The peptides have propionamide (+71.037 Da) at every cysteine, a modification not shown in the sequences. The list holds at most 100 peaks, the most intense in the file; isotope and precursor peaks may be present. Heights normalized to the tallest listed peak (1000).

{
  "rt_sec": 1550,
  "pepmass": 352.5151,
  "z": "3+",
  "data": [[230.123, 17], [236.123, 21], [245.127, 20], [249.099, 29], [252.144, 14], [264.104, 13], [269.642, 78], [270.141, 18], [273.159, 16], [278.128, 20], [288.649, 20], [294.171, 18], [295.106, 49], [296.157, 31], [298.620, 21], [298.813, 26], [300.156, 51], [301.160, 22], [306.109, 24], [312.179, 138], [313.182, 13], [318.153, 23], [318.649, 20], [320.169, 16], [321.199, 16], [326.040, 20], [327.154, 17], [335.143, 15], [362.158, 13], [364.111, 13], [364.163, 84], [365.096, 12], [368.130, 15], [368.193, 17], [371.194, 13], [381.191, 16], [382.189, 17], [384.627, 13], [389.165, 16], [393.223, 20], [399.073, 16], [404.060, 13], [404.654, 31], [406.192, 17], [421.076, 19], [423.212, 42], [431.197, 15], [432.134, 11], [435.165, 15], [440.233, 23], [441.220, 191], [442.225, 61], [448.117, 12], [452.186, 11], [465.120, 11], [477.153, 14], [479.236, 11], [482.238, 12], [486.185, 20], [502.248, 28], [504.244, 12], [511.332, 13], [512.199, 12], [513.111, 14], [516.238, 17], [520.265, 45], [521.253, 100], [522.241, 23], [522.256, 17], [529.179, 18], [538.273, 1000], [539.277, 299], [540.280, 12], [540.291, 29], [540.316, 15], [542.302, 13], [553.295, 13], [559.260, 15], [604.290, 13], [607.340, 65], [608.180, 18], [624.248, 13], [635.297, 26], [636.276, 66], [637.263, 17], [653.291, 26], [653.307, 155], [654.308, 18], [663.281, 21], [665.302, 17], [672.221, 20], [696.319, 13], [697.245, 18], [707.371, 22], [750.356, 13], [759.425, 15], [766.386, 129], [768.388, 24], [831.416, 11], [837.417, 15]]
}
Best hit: FAALDPEHR [99%]
Mods: none
Elemental formula: C47H70N14O14
Precursor error: +3.7 ppm
Share of listed intensity explained: 66%
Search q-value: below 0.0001
Protein match: PHD finger protein 24 (PHF24, Q9UPV7)
Position in protein: 252-260
Species: Homo sapiens
Precursor neutral mass: 1054.523 Da
Termini: one end was not made by the enzyme
Order not shown by the fragments: F1-A2, H8-R9
Ion assignments: y4+ at 538.273; y4+ 13C at 539.277; y3+ at 441.220; y5+ at 653.307; y2+ at 312.179; y6+ at 766.386; y4-NH3+ at 521.253; int. PEH at 364.163; y4++ at 269.642; y5-NH3+ at 636.276; y3+ 13C at 442.225; int. ALD at 300.156; y4-H2O+ at 520.265; y3-H2O+ at 423.212; y5-H2O+ at 635.297; y5-H2O++ at 318.153; int. ALD 13C at 301.160; y4++ 13C at 270.141; y5+ 13C at 654.308; y5++ at 327.154; y4-NH3+ 13C at 522.256; y7+ at 837.417; y2+ 13C at 313.182; int. AALD at 371.194; y4+ 13C2 at 540.280

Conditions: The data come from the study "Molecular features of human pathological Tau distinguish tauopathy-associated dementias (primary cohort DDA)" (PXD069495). Source organism: Homo sapiens. Experimental condition: material: cerebral cortex; clinical group: chronic traumatic encephalopathy; extract: sarkosyl-insoluble fraction. Proteolysis: trypsin. Data were collected on timsTOF Pro.